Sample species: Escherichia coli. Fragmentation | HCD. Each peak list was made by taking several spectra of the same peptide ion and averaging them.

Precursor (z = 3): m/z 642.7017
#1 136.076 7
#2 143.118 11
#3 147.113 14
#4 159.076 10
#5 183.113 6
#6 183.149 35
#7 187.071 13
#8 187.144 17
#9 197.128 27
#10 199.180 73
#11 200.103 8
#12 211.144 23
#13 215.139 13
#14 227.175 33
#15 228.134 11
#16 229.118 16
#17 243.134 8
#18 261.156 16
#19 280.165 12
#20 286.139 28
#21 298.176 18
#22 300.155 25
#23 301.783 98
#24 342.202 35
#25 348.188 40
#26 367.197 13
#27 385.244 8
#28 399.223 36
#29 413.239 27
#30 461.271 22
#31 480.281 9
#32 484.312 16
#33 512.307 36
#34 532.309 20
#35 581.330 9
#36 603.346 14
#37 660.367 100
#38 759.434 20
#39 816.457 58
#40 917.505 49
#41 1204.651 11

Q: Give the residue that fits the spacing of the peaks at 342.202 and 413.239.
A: A residue mass of 71.037, that of alanine (A), matches the observed gap of 71.037.

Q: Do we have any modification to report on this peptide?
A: Nope.

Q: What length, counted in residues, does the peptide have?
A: Residue count: 20.

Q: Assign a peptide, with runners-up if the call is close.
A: LLDAVPLSSLTGVGAALSNK, secure, 99%

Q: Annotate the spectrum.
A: y1 147.113; internal-TG 159.076; internal-PL-CO 183.149; internal-DA 187.071; internal-LT-CO 187.144; internal-VP 197.128; a2 199.180; internal-GAA 200.103; internal-PL 211.144; internal-LT 215.139; b2 227.175; internal-VGA 228.134; internal-LD 229.118; y2 261.156; internal-PLS-H2O 280.165; internal-DAV 286.139; internal-PLS 298.176; internal-LDA 300.155; b3 342.202; y3 348.188; a4 385.244; internal-LDAV 399.223; b4 413.239; y4 461.271; a5 484.312; b5 512.307; y5 532.309; y6 603.346; y7 660.367; y8 759.434; y9 816.457; y10 917.505; y13 1204.651

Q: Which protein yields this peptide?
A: ATP-dependent DNA helicase RecG (recG, P24230), residues 5 to 24.

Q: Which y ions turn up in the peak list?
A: y1, y2, y3, y4, y5, y6, y7, y8, y9, y10 and y13.

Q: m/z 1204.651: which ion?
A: m/z: 1204.651 | Ion: y13 | Description: the last 13 residues (SSLTGVGAALSNK), charge 1+

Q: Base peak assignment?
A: Peak m/z 660.367 -> y7: the last 7 residues (GAALSNK), charge 1+.